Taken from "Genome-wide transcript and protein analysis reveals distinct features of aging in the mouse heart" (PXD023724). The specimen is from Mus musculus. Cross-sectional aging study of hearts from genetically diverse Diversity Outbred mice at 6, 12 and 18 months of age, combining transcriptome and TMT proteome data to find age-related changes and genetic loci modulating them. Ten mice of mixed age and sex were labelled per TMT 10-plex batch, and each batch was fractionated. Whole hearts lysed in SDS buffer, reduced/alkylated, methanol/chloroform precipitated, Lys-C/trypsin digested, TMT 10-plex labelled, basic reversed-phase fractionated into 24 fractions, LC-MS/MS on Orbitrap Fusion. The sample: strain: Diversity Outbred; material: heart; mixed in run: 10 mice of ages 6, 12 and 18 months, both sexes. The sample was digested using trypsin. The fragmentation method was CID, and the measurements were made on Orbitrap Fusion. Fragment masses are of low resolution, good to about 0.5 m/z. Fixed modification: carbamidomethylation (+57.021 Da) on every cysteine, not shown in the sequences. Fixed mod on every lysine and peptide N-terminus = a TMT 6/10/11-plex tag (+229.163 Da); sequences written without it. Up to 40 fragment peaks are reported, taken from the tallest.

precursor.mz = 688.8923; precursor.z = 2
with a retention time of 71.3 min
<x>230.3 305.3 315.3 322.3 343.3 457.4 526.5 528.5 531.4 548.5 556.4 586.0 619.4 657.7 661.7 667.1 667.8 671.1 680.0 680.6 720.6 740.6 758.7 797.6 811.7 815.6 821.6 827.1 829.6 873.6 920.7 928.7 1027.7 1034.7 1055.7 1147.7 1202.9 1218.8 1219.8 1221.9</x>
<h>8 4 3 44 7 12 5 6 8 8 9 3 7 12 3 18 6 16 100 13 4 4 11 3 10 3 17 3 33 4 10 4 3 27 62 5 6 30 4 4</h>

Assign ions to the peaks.
ion	m/z
y(2) +FR	322.3
y(4) +PE	548.5
y(5) +A	619.4
y(6) +T	720.6
y(7) +T	821.6
y(8) +V	920.7
y(9) +N	1034.7
b(1) +L	343.3
b(2) +N	457.4
b(3) +V	556.4
b(4) +T	657.7
b(5) +T	758.7
b(6) +A	829.6
b(8) +PE	1055.7
b(9) +F	1202.9
y(2)-NH3	305.3
y(4)-NH3	531.4
b(5)-H2O	740.6
b(6)-H2O	811.7
a(1)	315.3
a(3)	528.5
a(8)	1027.7
precursor-H2O++	680.0

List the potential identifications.
LNVTTAPEFR - almost certain, 99%

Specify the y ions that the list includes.
y2, y4, y5, y6, y7, y8 and y9.